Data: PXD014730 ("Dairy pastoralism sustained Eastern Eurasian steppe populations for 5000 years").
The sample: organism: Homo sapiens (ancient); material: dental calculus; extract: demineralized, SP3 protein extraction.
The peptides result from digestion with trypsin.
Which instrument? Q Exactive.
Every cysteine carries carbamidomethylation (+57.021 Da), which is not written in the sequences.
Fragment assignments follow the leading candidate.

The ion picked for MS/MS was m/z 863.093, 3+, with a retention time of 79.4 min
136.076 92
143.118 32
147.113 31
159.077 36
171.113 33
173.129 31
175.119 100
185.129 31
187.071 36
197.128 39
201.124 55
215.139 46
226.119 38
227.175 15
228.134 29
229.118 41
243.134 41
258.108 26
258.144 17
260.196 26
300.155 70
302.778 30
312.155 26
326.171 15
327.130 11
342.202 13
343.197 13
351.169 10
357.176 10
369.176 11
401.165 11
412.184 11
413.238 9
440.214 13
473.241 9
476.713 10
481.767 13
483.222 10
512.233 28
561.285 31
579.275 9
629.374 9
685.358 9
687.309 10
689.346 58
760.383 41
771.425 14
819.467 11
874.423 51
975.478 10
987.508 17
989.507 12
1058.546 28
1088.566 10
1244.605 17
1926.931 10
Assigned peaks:
300.155: b3
689.346: y7
874.423: y9
760.383: y8
187.071: b2
159.077: a2
147.113: y1
561.285: y5
228.134: int(GGI)
1058.546: y11
260.196: y2
258.108: int(GEA)
1244.605: y13
987.508: y10
342.202: int(DLL)
412.184: int(PQGE)
483.222: int(PQGEA)
413.238: b4
Putative peptide: ADLLSAN(+0.98)GGIFGPQGEALNAGAADDIK isolated at M+1 - 0.60 or ADLLSAN(+0.98)GGIFGPQ(+0.98)GEALNAGAADDIK - 0.15 or ADLLSANGGIFGPQ(+0.98)GEALNAGAADDIK isolated at M+1 - 0.10 or other - 0.15
A deamidated peptide is hard to tell from a heavier isotope of the unmodified one.
Neutral mass: 2586.257 Da (M+1 peak)